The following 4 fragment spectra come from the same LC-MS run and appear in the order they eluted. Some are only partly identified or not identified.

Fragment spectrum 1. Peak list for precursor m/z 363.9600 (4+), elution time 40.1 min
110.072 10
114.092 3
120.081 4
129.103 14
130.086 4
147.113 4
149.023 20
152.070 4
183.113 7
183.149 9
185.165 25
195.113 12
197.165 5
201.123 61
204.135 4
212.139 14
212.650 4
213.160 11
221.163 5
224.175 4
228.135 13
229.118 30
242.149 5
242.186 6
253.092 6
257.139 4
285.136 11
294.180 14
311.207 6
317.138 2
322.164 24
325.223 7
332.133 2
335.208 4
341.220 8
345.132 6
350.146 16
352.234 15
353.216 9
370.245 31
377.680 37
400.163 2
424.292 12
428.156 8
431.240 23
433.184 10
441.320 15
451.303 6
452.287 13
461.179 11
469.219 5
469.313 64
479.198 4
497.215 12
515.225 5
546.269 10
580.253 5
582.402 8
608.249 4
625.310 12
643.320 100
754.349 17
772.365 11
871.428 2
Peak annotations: y1 +K 147.113; y2 +F 294.180; y3 +H 431.240; y4 +D 546.269; y5 +P 643.320; y5^2 322.164; y6 +E 772.365; y7 +V 871.428; b2 +KI 242.186; b3 +Q 370.245; b4 +V 469.313; b5 +L 582.402; y1-H2O 129.103; y1-NH3 130.086; y5-H2O 625.310; y6-H2O 754.349; y6-H2O^2 377.680; b2-H2O 224.175; b3-H2O 352.234; b3-NH3 353.216; b4-H2O 451.303; b4-NH3 452.287; a4 441.320; internal VL-CO 185.165; internal VE-CO 201.123; internal VL 213.160; internal QV 228.135; internal VE 229.118; internal IQ 242.149; internal DH 253.092; internal HF-CO 257.139; internal HF 285.136; internal IQV 341.220; internal PDH 350.146; internal DHF 400.163; internal PDHF 497.215; imm H 110.072; imm F 120.081
Assignment: KIQVLVEPDHFK - 99%
Precursor mass error: -1.9 ppm | Explained intensity: 79% | Protein match: Galectin-3 (LGALS3, P17931) | Residues the ladder does not order: K1-I2

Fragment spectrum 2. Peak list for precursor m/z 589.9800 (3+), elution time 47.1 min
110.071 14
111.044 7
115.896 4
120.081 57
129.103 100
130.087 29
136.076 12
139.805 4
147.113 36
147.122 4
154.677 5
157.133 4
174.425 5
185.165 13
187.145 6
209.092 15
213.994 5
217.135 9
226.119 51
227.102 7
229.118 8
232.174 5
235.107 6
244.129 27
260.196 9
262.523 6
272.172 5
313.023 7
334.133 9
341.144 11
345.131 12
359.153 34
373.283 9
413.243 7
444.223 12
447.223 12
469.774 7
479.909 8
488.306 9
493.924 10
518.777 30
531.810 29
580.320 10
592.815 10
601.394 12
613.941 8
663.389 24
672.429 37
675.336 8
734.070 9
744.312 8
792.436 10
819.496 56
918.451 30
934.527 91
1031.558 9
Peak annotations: y1 +K 147.113; y2 +I 260.196; y3 +I 373.283; y3^2 187.145; y4 +D 488.306; y5 +I 601.394; y6 +A 672.429; y7 +F 819.496; y8 +D 934.527; y9^2 +K 531.810; y1-H2O 129.103; y1-NH3 130.087; y10-H2O^2 580.320; internal DKD 359.153; internal AIDI 413.243; internal DFAI 447.223; imm F 120.081
Assignment: N(+0.98)AEFKDKDFAIDIIK - 75% or NAEFKDKDFAIDIIK at M+1 - 25%
Protein match: Inorganic pyrophosphatase (PPA1, Q15181)

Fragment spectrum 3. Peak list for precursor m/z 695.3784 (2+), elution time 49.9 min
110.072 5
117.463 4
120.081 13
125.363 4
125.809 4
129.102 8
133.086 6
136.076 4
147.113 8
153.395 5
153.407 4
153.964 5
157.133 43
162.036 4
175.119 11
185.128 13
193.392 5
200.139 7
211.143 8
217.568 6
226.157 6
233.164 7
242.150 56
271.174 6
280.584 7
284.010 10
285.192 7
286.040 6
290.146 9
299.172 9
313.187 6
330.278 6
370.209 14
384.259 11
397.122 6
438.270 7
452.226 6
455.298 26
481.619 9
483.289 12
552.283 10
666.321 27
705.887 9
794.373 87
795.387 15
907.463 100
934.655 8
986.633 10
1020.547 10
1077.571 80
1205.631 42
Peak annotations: y1 +R 175.119; y2 +D 290.146; y4 +YV 552.283; y5 +N 666.321; y6 +Q 794.373; y7 +L 907.463; y8 +L 1020.547; y9 +G 1077.571; y11 +GA 1205.631; b2 +AL 185.128; b3 +G 242.150; b4 +A 313.187; b5 +G 370.209; b6 +L 483.289; a2 157.133; a4 285.192; a6 455.298; internal LGAG 299.172; imm Y 136.076
Assignment: ALGAGLLQNYVDR - 99%
Precursor mass error: +0.7 ppm | Explained intensity: 71% | Protein match: Neutral amino acid transporter B(0) (SLC1A5, Q15758) | Residues the ladder does not order: A1-L2, Y10-V11

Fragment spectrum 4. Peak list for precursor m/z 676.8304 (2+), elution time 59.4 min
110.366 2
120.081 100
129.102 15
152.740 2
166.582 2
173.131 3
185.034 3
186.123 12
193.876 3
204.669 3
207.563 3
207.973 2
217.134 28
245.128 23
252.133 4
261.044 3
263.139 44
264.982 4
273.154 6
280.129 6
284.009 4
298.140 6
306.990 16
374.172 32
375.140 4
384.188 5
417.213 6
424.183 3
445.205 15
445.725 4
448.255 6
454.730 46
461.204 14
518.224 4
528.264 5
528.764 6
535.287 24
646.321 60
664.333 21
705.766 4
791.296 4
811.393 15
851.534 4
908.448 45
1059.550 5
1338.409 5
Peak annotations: y2 +PF 263.139; y4 +GK 448.255; y5 +S 535.287; y6 +E 664.333; y7 +F 811.393; y8 +P 908.448; y8^2 454.730; y9^2 +F 528.264; b3 +(-17.03)-QSV 298.140; b4 +F 445.205; y2-H2O 245.128; y6-H2O 646.321; y8-H2O^2 445.725; b3-H2O 280.129; a4 417.213; internal GK 186.123; internal SGK 273.154; internal PFE 374.172; internal PFES 461.204; internal PFESG 518.224; imm F 120.081; y9^2 M+1 528.764
Assignment: (-17.03)-QSVFPFESGKPF - 99%
Precursor mass error: +1.0 ppm | Explained intensity: 79% | Protein match: Galectin-3 (LGALS3, P17931) | Residues the ladder does not order: Q1-V3, G9-K10, P11-F12

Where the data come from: Species of origin: Homo sapiens. Frag. method: HCD.